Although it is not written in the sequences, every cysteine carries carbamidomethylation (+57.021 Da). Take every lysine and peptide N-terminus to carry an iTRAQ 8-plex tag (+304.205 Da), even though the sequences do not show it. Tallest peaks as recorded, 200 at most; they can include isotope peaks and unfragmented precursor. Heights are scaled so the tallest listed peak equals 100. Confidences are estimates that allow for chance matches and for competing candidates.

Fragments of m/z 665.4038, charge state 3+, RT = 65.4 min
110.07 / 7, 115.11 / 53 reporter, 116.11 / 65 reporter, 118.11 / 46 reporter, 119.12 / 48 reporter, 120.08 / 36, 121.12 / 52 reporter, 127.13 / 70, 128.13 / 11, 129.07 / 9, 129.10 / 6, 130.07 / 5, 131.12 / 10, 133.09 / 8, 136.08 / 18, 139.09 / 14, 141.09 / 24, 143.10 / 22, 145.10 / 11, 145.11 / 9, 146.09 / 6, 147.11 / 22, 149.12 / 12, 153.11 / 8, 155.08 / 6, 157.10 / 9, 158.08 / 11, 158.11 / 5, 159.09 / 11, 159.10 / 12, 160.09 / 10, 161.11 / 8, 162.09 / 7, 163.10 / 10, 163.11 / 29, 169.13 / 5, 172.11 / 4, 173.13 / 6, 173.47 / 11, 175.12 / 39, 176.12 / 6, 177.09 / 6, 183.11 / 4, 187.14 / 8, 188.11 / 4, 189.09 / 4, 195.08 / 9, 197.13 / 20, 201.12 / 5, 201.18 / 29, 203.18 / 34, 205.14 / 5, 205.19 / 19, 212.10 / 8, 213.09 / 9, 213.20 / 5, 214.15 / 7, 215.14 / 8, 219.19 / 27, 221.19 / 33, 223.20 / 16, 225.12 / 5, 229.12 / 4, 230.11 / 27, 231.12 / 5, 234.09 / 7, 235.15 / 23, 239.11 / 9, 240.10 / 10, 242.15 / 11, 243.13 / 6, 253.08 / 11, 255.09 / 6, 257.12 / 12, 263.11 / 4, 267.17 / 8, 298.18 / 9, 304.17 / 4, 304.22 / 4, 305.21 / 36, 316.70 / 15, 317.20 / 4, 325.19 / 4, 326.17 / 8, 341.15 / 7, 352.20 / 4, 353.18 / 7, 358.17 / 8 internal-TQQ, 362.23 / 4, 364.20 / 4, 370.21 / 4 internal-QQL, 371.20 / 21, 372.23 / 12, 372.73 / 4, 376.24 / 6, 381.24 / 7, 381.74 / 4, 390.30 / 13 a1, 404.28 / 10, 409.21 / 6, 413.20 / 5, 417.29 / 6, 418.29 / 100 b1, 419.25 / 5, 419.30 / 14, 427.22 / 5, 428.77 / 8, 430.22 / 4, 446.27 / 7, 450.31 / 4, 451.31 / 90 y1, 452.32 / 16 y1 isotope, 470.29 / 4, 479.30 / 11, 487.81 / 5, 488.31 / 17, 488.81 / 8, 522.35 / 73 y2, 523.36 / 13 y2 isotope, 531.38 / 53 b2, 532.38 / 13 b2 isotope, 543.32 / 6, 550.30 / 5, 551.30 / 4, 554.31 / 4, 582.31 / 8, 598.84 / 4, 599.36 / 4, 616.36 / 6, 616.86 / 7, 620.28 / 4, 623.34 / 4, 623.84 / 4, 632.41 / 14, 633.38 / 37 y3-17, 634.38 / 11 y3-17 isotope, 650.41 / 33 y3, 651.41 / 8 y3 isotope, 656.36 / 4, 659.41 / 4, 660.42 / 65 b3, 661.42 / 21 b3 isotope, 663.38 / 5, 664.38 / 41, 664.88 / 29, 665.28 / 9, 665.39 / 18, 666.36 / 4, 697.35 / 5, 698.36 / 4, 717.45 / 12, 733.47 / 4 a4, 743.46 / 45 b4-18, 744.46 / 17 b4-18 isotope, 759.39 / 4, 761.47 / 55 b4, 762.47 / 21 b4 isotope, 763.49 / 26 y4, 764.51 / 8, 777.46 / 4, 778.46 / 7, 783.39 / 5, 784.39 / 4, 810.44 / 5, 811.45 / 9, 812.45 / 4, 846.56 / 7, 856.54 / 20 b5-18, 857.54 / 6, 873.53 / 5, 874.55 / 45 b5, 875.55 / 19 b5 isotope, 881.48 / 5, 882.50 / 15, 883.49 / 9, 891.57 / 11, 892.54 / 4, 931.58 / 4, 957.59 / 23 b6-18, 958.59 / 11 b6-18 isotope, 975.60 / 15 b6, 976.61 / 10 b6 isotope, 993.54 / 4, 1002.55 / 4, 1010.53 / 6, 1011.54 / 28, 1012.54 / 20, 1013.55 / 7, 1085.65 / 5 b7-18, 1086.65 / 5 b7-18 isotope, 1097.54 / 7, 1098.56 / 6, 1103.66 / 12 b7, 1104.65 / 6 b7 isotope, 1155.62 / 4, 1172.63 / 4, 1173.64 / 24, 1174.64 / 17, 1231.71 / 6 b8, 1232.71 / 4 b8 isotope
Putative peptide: IIETLTQQLQAK
Posterior probability: 0.99
Calculated mass: 1993.2033 Da
Mass error: -6.9 ppm
Intensity explained: 42%

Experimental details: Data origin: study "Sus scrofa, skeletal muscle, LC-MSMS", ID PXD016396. The sample was obtained from Sus scrofa domesticus. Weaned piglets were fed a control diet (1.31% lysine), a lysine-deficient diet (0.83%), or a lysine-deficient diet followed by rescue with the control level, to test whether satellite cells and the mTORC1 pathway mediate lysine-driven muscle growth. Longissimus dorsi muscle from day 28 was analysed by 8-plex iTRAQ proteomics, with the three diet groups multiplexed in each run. The sample: run type: fraction series; strain: Duroc x Landrace x Large White crossbred; material: longissimus dorsi skeletal muscle; multiplexed diets: control (1.31% lysine), lysine deficiency (0.83% lysine), lysine rescue, pooled reference; fraction: 12. Digested with trypsin. The fragmentation method was HCD, and the measurements were made on Orbitrap Fusion.